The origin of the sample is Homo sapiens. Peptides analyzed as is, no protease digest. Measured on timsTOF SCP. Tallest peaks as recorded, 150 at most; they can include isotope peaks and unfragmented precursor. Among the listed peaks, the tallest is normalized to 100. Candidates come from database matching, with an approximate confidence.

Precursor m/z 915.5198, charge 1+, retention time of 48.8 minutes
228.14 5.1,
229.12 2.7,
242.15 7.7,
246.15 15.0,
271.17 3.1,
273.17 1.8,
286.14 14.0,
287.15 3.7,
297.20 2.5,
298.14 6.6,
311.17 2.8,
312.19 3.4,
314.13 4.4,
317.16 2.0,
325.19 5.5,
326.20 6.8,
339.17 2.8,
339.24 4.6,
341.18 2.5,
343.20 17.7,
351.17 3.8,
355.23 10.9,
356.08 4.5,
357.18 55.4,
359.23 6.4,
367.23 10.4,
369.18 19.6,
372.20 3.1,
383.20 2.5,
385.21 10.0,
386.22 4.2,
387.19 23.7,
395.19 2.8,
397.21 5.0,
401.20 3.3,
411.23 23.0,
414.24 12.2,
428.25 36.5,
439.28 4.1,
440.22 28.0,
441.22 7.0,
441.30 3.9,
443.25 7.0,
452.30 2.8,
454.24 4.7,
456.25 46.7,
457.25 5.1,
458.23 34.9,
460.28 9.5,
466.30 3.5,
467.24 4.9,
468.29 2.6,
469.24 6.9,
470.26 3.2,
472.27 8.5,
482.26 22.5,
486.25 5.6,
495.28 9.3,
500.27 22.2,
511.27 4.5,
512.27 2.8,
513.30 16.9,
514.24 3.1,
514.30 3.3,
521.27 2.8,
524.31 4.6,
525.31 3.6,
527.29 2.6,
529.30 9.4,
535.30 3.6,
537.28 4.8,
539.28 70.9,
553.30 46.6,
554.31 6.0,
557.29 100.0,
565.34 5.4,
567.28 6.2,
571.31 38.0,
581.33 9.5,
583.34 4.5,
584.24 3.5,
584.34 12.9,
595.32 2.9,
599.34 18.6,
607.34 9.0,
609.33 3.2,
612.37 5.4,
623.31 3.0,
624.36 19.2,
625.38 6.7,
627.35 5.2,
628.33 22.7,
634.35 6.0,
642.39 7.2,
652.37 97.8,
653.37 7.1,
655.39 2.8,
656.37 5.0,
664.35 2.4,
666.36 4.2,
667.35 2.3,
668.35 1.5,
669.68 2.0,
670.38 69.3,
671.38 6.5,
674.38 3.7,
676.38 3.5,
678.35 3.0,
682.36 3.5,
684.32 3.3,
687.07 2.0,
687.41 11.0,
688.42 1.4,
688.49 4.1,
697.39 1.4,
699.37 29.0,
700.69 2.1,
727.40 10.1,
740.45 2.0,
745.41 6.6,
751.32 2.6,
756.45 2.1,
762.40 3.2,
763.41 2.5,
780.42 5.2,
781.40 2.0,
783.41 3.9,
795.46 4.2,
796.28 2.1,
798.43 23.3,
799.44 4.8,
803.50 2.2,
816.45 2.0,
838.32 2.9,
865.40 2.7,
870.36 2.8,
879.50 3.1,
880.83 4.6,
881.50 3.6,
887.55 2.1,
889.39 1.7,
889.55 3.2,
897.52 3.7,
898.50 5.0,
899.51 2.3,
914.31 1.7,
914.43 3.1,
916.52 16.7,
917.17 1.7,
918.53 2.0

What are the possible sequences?
AVADVTLQV (99%)

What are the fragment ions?
y2-H2O (228.14), b3 (242.15), y2 (246.15), internal-VAD (286.14), internal-VAD M+1 (287.15), internal-TLQ-H2O (325.19), b4-H2O (339.17), internal-TLQ (343.20), b4 (357.18), y3 (359.23), internal-VADV (385.21), internal-VADV M+1 (386.22), internal-ADVT (387.19), a5 (428.25), y4-NH3 (443.25), b5 (456.25), b5 M+1 (457.25), y4 (460.28), a6 (529.30), b6-H2O (539.28), b6 (557.29), a7 (642.39), b7-H2O (652.37), b7-H2O M+1 (653.37), y6-H2O (656.37), b7 (670.38), b7 M+1 (671.38), y6 (674.38), y7-H2O (727.40), y7 (745.41), b8-H2O (780.42), b8 (798.43), b8 M+1 (799.44), p-H2O (897.52), p-NH3 (898.50), p-NH3 M+1 (899.51)